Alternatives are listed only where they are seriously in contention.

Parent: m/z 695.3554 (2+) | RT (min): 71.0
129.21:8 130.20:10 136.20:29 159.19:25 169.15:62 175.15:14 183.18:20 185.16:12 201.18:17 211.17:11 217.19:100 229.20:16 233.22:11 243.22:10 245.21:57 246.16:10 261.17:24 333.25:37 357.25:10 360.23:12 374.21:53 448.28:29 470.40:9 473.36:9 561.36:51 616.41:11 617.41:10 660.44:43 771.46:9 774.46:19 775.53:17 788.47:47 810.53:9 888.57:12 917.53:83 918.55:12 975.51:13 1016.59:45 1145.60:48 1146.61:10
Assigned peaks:
175.15  y1
217.19  a2
229.20  y2-NH3
245.21  b2
246.16  y2
333.25  y3
357.25  b3-NH3
374.21  b3
448.28  y4
473.36  b4
561.36  y5
660.44  y6
771.46  y7-NH3
788.47  y7
917.53  y8
918.55  y8 M+1
1016.59  y9
1145.60  y10
1146.61  y10 M+1
Top hit: LMEVEQVLDSAR (prob. 99%)
Modified residues: none
Formula: C58H100N16O21S
Monoisotopic mass: 1388.6970 Da
Intensity explained: 66%
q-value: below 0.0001
Precursor neutral mass: 1388.696 Da
Order not fixed by the main ion series: L1-M2

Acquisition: The sample is from Salmonella phage SPN3US. Sample details: material: cells; medium: M9CA medium with glucose. The sample was digested using trypsin. The mass spectrometer was Orbitrap Fusion Lumos. Fragment masses are of low resolution, good to about 0.5 m/z.